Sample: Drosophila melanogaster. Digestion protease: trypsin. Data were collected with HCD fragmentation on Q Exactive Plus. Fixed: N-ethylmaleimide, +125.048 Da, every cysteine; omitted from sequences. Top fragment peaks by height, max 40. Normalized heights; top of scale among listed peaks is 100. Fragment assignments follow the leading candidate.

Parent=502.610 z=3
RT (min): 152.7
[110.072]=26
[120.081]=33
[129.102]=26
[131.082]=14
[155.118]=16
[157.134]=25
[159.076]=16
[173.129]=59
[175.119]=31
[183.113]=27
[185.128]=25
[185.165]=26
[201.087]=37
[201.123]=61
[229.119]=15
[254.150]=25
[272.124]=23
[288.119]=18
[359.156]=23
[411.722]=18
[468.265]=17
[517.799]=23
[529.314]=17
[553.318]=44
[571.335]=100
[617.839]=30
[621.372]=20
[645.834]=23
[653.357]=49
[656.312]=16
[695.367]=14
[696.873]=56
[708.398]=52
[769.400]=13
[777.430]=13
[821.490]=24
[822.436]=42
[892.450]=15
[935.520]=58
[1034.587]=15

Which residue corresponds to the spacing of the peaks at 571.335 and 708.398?
The spacing of 137.063 matches histidine (H), whose residue mass is 137.059.

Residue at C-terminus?
Arginine, symbol R.

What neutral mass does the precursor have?
Taking the proton mass 1.00728 off the m/z and then multiplying by 3 gives 1504.808 Da.

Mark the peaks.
{"y1": 175.119, "y4": 571.335, "y5": 708.398, "y6": 822.436, "y6(2+)": 411.722, "y7": 935.520, "y7(2+)": 468.265, "y8": 1034.587, "y8(2+)": 517.799, "y9(2+)": 553.318, "y10(2+)": 617.839, "y11(2+)": 653.357, "y12(2+)": 696.873, "b2": 201.123, "b2-18": 183.113, "b3-18": 254.150, "a2": 173.129, "internal SA-28": 131.082, "internal SA": 159.076, "internal AE": 201.087, "internal AEA": 272.124, "internal SAE": 288.119, "internal SAEA": 359.156, "imm. H": 110.072}

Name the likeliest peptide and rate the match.
LSAEAVLNHPWIR 0.90

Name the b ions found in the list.
b2.

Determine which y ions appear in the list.
y1, y4, y5, y6, y7, y8, y9, y10, y11 and y12.

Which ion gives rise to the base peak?
Ion y4 is the peak at m/z 571.335: the last 4 residues (PWIR), charge 1+.